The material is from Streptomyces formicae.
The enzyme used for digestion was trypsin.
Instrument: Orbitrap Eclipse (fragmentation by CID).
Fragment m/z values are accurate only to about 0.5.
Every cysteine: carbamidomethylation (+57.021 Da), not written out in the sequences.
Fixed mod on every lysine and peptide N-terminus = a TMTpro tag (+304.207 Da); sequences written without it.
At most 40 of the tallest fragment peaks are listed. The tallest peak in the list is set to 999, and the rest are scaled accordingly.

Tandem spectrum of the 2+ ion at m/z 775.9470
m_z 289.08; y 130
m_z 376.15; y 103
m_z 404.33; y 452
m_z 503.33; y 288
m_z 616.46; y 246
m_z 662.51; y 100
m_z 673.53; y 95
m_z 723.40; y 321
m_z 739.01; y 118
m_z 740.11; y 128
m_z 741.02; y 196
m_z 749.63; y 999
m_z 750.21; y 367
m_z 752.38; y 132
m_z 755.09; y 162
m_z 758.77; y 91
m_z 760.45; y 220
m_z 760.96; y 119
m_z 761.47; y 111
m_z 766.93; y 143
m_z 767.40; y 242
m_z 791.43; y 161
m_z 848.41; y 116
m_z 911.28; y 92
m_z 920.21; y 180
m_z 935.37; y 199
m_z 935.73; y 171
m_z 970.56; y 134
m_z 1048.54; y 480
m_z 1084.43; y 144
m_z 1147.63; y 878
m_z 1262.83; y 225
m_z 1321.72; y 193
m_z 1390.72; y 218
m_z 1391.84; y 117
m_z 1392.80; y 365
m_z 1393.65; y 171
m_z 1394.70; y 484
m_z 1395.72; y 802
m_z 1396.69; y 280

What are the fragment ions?
289.08 (y2); 791.43 (y6); 935.37 (y8); 1048.54 (y9); 1147.63 (y10); 404.33 (b1); 503.33 (b2); 616.46 (b3); 673.53 (b4); 760.45 (b5); 970.56 (b7); 1262.83 (b9); 766.93 (precursor-H2O²⁺)

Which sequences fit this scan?
VVLGSPLYENR
Conf.: 0.99
Other candidates: none close

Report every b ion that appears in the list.
b1, b2, b3, b4, b5, b7 and b9.

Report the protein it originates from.
Flavodoxin (KY5_7219, A0A291QL31), residues 51 to 61.

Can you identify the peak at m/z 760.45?
The ion b5 gives the peak at m/z 760.45; it corresponds to the first 5 residues (VVLGS), charge 1+.

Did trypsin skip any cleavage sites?
Missed cleavages: none.